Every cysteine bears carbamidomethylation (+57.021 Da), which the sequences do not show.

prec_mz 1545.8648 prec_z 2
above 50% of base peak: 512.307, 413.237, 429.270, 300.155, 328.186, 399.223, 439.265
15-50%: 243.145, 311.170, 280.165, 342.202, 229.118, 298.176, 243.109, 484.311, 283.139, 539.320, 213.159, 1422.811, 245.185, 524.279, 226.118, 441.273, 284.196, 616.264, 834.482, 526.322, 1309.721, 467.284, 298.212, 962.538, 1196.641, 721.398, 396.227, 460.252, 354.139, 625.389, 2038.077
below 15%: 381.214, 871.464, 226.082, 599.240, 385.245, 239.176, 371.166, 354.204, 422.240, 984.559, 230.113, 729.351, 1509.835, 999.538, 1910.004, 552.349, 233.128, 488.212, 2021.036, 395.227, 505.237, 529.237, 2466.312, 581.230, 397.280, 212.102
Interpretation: VLDLAIPVNKPGQLQSFLLSGTQNQPSLL
Conf.: 85%
PTMs: none | Calculated mass: 3089.7125 Da | Error: +0.8 ppm | Intensity explained: 55% | Bond coverage: 7 of 28 | Precursor neutral mass: 3089.715 Da | Order not shown by the fragments: V1-L2, P7-Q25, P26-S27
Annotated peaks: 512.307 b5, 413.237 int LDLA, 429.270 y4, 300.155 int DLA, 328.186 b3, 439.265 int PVNK, 311.170 int PVN, 280.165 int PSL-H2O, 342.202 int LDL, 298.176 int PSL, 484.311 a5, 283.139 int PGQ, 539.320 y5-H2O, 213.159 b2, 245.185 y2, 524.279 int PGQLQ, 441.273 b4, 298.212 int LAI, 625.389 b6, 371.166 int QNQ, 2466.312 y23

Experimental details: Proteolysis: trypsin. Fragmentation type: HCD.